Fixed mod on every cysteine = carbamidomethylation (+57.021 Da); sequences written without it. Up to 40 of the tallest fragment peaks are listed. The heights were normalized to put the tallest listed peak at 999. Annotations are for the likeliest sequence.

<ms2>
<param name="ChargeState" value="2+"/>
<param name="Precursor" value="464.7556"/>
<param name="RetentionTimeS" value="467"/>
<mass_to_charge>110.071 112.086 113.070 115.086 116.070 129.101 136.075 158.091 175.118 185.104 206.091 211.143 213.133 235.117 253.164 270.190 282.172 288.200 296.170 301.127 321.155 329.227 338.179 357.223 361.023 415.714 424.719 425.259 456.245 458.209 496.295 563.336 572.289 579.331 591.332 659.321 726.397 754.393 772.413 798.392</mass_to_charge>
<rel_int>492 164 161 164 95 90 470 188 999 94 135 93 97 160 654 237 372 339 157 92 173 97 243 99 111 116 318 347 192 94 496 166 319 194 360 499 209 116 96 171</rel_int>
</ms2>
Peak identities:
175.12,y1 +R
338.18,y2 +Y
572.29,y4 +PH
659.32,y5 +S
270.19,b2 +IR
357.22,b3 +S
591.33,b5 +PH
296.17,b5 2+
754.39,b6 +Y
158.09,y1-NH3
321.16,y2-NH3
458.21,y3-NH3
798.39,y6-NH3
253.16,b2-NH3
329.23,a3
563.34,a5
726.40,a6
456.25,precursor-NH3 2+
235.12,internal-PH
301.13,internal-HY
110.07,immonium H
112.09,immonium R-NH3
136.08,immonium Y
Leading candidate: IRSPHYR
Confidence in the match: 90%
Modifications: none; Molecular formula: C41H65N15O10; Mass error: -7.8 ppm; Cleavages seen: 4 of 6; Protein match: Small ribosomal subunit protein bS16 (rpsP, O69879); Location: 13-19; Protein's organism: Streptomyces coelicolor; Neutral mass: 927.497 Da; Residues the ladder does not order: I1-R2, P4-H5

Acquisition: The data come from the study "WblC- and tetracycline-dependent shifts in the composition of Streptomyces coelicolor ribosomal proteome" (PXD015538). The sample derives from Streptomyces coelicolor A3(2). Conditions of this sample: strain: A3(2); material: 70S ribosome fraction; genotype: wblC deletion mutant; treatment: tetracycline; dose: 0.25 µg/ml; time: 2 h. Enzyme used for proteolysis: trypsin. Instrument and fragmentation method: Q Exactive, HCD.